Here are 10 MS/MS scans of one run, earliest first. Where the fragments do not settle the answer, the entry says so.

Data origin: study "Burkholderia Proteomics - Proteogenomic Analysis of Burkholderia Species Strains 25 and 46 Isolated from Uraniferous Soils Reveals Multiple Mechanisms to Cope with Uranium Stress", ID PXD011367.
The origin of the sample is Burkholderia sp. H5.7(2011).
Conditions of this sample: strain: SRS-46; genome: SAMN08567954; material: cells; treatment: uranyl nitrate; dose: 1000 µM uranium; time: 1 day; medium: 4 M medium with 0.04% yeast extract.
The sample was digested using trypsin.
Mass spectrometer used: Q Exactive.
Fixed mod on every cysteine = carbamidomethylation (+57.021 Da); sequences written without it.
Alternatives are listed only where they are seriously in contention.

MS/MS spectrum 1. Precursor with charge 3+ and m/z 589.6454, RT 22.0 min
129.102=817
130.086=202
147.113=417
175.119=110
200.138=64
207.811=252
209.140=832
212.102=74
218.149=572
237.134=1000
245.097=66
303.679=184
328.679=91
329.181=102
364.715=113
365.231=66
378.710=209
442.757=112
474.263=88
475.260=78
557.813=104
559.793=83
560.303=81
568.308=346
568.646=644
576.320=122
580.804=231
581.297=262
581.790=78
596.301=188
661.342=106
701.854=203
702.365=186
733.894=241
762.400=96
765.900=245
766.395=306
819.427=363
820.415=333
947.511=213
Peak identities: 129.102: y1-H2O; 130.086: y1-NH3; 147.113: y1; 200.138: y2-H2O; 209.140: a2; 212.102: internal PN; 218.149: y2; 237.134: b2; 245.097: internal PM[Oxidation]; 328.679: b6-NH3(2+); 329.181: y3-H2O; 365.231: b3; 474.263: y10(2+); 560.303: y6; 576.320: b5; 596.301: y12(2+); 661.342: y7; 701.854: y14(2+); 702.365: b14-NH3(2+); 762.400: y8; 765.900: y15(2+); 766.395: b15-H2O(2+); 819.427: y9; 820.415: b7; 947.511: y10
Rank 1: HVKPNPM[Oxidation]KGTTGGVEAK
Reliability: confident, 99%
Monoisotopic mass: 1765.9145 Da | Precursor error: -0.1 ppm | Measured neutral mass: 1765.914 Da

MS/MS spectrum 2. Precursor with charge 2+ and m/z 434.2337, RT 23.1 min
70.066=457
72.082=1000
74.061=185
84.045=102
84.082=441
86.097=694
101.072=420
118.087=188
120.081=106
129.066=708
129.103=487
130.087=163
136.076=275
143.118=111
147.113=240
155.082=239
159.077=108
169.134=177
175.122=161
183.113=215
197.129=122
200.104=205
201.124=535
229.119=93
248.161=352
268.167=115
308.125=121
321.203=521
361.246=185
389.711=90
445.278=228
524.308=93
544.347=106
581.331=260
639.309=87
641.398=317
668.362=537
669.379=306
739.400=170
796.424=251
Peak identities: 74.061: imm. T; 84.082: imm. K-NH3; 86.097: imm. L/I; 101.072: a2; 129.066: b2; 129.103: y1-H2O; 130.087: y1-NH3; 136.076: imm. Y; 147.113: y1; 159.077: internal AS; 200.104: b3; 248.161: y2; 308.125: internal SGY; 361.246: y3; 389.711: y8-H2O(2+); 524.308: y4; 581.331: y5; 668.362: y6; 739.400: y7; 796.424: y8
Rank 1: AGASGYLTK
Reliability: confident, 99%
Monoisotopic mass: 866.4498 Da | Precursor error: +3.5 ppm | Measured neutral mass: 866.453 Da

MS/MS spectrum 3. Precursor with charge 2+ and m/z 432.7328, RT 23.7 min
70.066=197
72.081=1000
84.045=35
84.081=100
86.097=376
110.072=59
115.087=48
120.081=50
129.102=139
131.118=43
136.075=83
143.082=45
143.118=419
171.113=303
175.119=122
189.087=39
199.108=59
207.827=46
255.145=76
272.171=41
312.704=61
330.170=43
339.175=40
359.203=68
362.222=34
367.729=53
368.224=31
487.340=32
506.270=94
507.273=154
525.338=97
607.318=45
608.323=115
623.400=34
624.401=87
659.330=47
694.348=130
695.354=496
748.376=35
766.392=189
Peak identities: 70.066: imm. P; 72.081: imm. V; 120.081: imm. F; 143.118: a2; 171.113: b2; 175.119: y1; 189.087: internal ST; 255.145: y2-NH3; 272.171: y2; 359.203: y3; 607.318: y5; 694.348: y6
Rank 1: VASTFSPR
Reliability: confident, 99%
Monoisotopic mass: 863.4501 Da | Precursor error: +1.1 ppm | Source protein: Argininosuccinate synthase (argG, A0AA88Z341) | Measured neutral mass: 863.451 Da

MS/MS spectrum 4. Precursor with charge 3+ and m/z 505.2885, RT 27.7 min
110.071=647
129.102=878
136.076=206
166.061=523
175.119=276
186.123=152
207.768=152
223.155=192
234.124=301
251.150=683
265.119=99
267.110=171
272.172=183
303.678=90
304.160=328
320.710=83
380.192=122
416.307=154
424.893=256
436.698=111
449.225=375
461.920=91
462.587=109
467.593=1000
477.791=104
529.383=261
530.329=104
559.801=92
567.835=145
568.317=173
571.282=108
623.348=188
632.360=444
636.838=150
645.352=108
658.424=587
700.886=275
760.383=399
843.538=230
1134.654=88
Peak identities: 110.071: imm. H; 129.102: y1-H2O; 136.076: imm. Y; 223.155: a2; 251.150: b2; 320.710: y5-H2O(2+); 380.192: b3; 467.593: y11(3+); 477.791: y8-NH3(2+); 529.383: y4; 567.835: y9(2+); 623.348: y10-H2O(2+); 632.360: y10(2+); 658.424: y5; 700.886: y11(2+); 843.538: y7; 1134.654: y9
Rank 1: IHEYQGKEILRK
Reliability: confident, 99%
Monoisotopic mass: 1512.8413 Da | Precursor error: +1.6 ppm | Measured neutral mass: 1512.844 Da

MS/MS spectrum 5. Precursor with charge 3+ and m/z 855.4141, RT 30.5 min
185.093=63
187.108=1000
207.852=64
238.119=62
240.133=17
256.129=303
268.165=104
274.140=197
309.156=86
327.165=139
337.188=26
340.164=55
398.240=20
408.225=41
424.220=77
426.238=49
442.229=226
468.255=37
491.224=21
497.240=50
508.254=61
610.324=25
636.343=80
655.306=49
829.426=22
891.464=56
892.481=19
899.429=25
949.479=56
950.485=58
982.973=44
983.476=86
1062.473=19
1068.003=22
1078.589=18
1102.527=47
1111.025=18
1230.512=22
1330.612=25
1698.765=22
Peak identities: 185.093: internal SP; 187.108: y2; 240.133: internal APA; 256.129: y3-H2O; 268.165: internal PAV; 274.140: y3; 327.165: y4-H2O; 337.188: internal APAP; 340.164: internal PGNA; 424.220: b5-H2O; 442.229: b5; 508.254: internal PGNAPA; 610.324: y7; 949.479: y11; 950.485: y11 M+1; 1102.527: y26-H2O(2+)
Rank 1: SSPAVGGDASSGGTGAEVKPGNAPAPASPA
Reliability: tentative, 60%
Measured neutral mass: 2563.220 Da

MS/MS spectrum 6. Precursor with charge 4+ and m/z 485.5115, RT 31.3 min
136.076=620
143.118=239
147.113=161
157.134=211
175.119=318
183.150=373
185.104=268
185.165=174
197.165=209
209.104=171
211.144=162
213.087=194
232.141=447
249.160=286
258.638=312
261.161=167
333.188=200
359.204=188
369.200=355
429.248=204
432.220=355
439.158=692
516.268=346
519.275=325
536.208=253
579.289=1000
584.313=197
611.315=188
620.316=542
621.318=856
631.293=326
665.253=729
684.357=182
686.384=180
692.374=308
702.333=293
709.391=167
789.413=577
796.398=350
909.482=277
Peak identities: 175.119: y1; 185.104: y3(2+); 232.141: y2; 258.638: y4(2+); 369.200: y3; 516.268: y4; 631.293: y5; 702.333: y6
Rank 1: KIIERANPDLSADFHGR
Reliability: fairly confident, 90%
Monoisotopic mass: 1938.0072 Da | Precursor error: +5.0 ppm | Measured neutral mass: 1938.017 Da

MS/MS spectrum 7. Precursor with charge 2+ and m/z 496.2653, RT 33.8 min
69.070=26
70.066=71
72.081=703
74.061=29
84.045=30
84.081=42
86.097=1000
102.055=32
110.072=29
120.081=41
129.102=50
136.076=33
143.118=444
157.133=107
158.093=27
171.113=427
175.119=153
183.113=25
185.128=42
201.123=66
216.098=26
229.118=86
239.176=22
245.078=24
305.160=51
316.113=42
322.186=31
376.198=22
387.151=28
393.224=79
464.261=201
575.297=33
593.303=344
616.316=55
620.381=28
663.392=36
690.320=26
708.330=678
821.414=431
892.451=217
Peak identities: 72.081: imm. V; 84.045: imm. E-H2O; 86.097: imm. L/I; 102.055: imm. E; 120.081: imm. F; 143.118: a2; 157.133: internal AI-CO; 158.093: y1-NH3; 171.113: b2; 175.119: y1; 185.128: internal AI; 201.123: internal ID-CO; 229.118: internal ID; 245.078: internal DE; 305.160: y2-NH3; 316.113: internal DEA; 322.186: y2; 376.198: y3-NH3; 387.151: internal DEAA; 393.224: y3; 464.261: y4; 575.297: y5-H2O; 593.303: y5; 690.320: y6-H2O; 708.330: y6; 821.414: y7; 892.451: y8
Rank 1: VAIDEAAFR
Reliability: confident, 99%
Monoisotopic mass: 990.5134 Da | Precursor error: +2.6 ppm | Source protein: Transaldolase (tal, A0A0J5WMY5) | Measured neutral mass: 990.516 Da

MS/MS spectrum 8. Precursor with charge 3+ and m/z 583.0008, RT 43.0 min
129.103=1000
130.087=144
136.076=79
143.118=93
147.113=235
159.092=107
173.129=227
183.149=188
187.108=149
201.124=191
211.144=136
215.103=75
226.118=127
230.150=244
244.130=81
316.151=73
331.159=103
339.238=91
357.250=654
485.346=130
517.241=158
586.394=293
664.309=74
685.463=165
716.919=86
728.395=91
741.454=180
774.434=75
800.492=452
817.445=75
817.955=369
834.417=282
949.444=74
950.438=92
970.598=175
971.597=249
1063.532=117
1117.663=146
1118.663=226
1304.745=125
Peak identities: 129.103: y1-H2O; 130.087: y1-NH3; 147.113: y1; 159.092: imm. W; 173.129: a2; 183.149: internal PI-CO; 187.108: internal DV-CO; 201.124: b2; 211.144: internal PI; 215.103: internal DV; 230.150: internal TK; 244.130: internal DK; 316.151: b3; 331.159: internal SDK; 339.238: y3-H2O; 357.250: y3; 485.346: y4; 517.241: internal SDKW; 586.394: y5; 685.463: y6; 800.492: y7; 817.445: y14(2+); 834.417: b7; 970.598: y9; 1117.663: y10
Rank 1: ISDKWFGIDVTKPIK
Reliability: confident, 99%
Monoisotopic mass: 1745.9716 Da | Precursor error: +5.1 ppm | Measured neutral mass: 1745.981 Da

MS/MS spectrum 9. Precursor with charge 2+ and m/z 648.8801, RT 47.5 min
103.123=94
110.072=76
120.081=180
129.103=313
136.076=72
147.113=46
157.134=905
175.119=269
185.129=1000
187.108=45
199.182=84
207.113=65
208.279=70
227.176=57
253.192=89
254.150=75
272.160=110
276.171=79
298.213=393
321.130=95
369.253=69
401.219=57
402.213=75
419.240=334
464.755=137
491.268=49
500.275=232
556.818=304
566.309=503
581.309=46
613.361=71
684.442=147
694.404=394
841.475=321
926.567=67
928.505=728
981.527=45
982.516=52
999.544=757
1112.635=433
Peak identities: 120.081: imm. F; 157.134: a2; 175.119: y1; 185.129: b2; 199.182: internal LL-CO; 227.176: internal LL; 254.150: internal LAS-H2O; 272.160: internal LAS; 276.171: internal FK; 298.213: b3; 369.253: b4; 402.213: y3-NH3; 419.240: y3; 464.755: y7(2+); 491.268: y8-H2O(2+); 500.275: y8(2+); 556.818: y9(2+); 566.309: y4; 613.361: y10(2+); 694.404: y5; 841.475: y6; 928.505: y7; 981.527: y8-H2O; 982.516: y8-NH3; 999.544: y8; 1112.635: y9
Rank 1: ALLASFKFPFR
Reliability: confident, 99%
Monoisotopic mass: 1295.7390 Da | Precursor error: +5.1 ppm | Measured neutral mass: 1295.746 Da

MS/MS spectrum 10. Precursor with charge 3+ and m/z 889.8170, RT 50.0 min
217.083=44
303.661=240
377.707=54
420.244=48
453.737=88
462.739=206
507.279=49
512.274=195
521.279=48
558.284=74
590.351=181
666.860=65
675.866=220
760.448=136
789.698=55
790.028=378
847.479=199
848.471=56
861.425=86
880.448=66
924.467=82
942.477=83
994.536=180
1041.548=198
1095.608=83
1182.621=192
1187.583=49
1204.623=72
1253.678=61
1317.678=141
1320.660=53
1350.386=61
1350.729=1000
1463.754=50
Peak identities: 217.083: b2; 377.707: b7(2+); 462.739: b9-H2O(2+); 512.274: b10-H2O(2+); 521.279: b10(2+); 558.284: b5; 666.860: y14-H2O(2+); 675.866: y14(2+); 924.467: b9-H2O; 942.477: b9; 1041.548: b10; 1187.583: b11-NH3; 1204.623: b11; 1253.678: y13; 1350.729: y14
Rank 1: TDVKNPVSTVYLPTATFSGLGLSATK
Reliability: fairly confident, 90%
Monoisotopic mass: 2666.4167 Da | Precursor error: +4.7 ppm | Measured neutral mass: 2666.429 Da